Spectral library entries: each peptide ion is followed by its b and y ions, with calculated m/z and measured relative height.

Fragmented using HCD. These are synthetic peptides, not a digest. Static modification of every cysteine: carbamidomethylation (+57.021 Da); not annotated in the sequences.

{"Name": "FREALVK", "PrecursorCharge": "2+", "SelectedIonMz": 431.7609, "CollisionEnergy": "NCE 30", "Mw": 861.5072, "ms2": {"147.113": [55, "y1"], "246.181": [14, "y2"], "252.632": [2, "b4^2+"], "304.177": [3, "b2"], "309.174": [2, "b5^2+"], "430.302": [1, "y4"], "433.219": [3, "b3"], "504.257": [22, "b4"], "559.345": [3, "y5"], "617.341": [100, "b5"], "716.409": [58, "b6"]}}

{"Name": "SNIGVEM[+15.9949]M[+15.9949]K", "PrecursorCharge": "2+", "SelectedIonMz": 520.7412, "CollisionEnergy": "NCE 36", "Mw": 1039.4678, "ms2": {"147.113": [3, "y1"], "202.082": [100, "b2"], "294.148": [10, "y2"], "315.166": [3, "b3"], "372.188": [2, "b4"], "420.204": [2, "y7^2+"], "441.184": [10, "y3"], "570.226": [15, "y4"], "669.295": [8, "y5"], "726.316": [35, "y6"], "839.400": [6, "y7"]}}

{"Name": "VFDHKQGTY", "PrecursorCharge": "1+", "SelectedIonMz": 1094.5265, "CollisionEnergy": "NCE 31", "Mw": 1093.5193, "ms2": {"182.081": [2, "y1"], "283.129": [2, "y2"], "362.171": [3, "b3"], "468.209": [6, "y4"], "499.230": [50, "b4"], "596.304": [53, "y5"], "627.325": [100, "b5"], "733.363": [38, "y6"], "755.383": [57, "b6"], "812.405": [18, "b7"], "848.390": [9, "y7"], "913.453": [15, "b8"], "995.458": [5, "y8"]}}

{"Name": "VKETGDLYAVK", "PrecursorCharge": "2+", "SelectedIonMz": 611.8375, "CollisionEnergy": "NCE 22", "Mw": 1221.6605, "ms2": {"147.113": [10, "y1"], "228.171": [49, "b2"], "246.181": [4, "y2"], "317.218": [4, "y3"], "357.213": [17, "b3"], "458.261": [5, "b4"], "480.282": [3, "y4"], "489.251": [1, "b9^2+"], "515.282": [1, "b5"], "538.785": [1, "b10^2+"], "562.303": [62, "y10^2+"], "593.366": [9, "y5"], "630.309": [7, "b6"], "708.393": [2, "y6"], "743.393": [1, "b7"], "765.414": [13, "y7"], "866.462": [32, "y8"], "906.457": [4, "b8"], "977.494": [12, "b9"], "995.504": [100, "y9"], "1076.562": [11, "b10"], "1123.599": [1, "y10"]}}

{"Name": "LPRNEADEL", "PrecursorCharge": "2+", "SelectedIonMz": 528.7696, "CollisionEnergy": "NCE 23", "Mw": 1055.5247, "ms2": {"132.102": [24, "y1"], "211.144": [1, "b2"], "261.145": [10, "y2"], "341.188": [2, "b6^2+"], "367.245": [2, "b3"], "376.171": [5, "y3"], "398.701": [30, "b7^2+"], "447.209": [2, "y4"], "463.222": [100, "b8^2+"], "472.228": [18, "y8^2+"], "481.288": [2, "b4"], "610.331": [7, "b5"], "681.368": [22, "b6"], "796.395": [44, "b7"], "846.395": [4, "y7"], "925.437": [52, "b8"], "943.448": [11, "y8"]}}

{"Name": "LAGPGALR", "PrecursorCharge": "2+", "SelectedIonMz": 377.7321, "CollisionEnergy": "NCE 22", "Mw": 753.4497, "ms2": {"175.119": [2, "y1"], "185.128": [39, "b2"], "242.150": [10, "b3"], "257.161": [25, "y5^2+"], "285.672": [46, "y6^2+"], "288.203": [2, "y2"], "321.190": [3, "y7^2+"], "359.240": [2, "y3"], "416.262": [13, "y4"], "513.314": [19, "y5"], "570.336": [100, "y6"], "641.373": [37, "y7"]}}

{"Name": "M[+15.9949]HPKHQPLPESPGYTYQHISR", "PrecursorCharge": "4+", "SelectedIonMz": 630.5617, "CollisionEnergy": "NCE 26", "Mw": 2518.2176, "ms2": {"175.119": [4, "y1"], "256.651": [4, "y4^2+"], "262.151": [2, "y2"], "285.102": [16, "b2"], "375.235": [4, "y3"], "388.187": [14, "b6^2+"], "436.713": [6, "b7^2+"], "452.735": [6, "y7^2+"], "493.255": [61, "b8^2+"], "512.248": [18, "y13^3+"], "512.294": [10, "y4"], "582.293": [6, "y15^3+"], "611.304": [18, "y10^2+"], "640.353": [6, "y5"], "649.819": [6, "b11^2+"], "654.820": [18, "y11^2+"], "719.341": [4, "y12^2+"], "726.856": [8, "b13^2+"], "745.715": [16, "y19^3+"], "767.868": [100, "y13^2+"], "775.367": [12, "b6"], "803.416": [4, "y6"], "808.388": [8, "b14^2+"], "824.410": [2, "y14^2+"], "858.912": [2, "b15^2+"], "872.936": [12, "y15^2+"], "904.464": [8, "y7"], "985.504": [6, "b8"], "1221.601": [8, "y10"], "1308.633": [4, "y11"]}}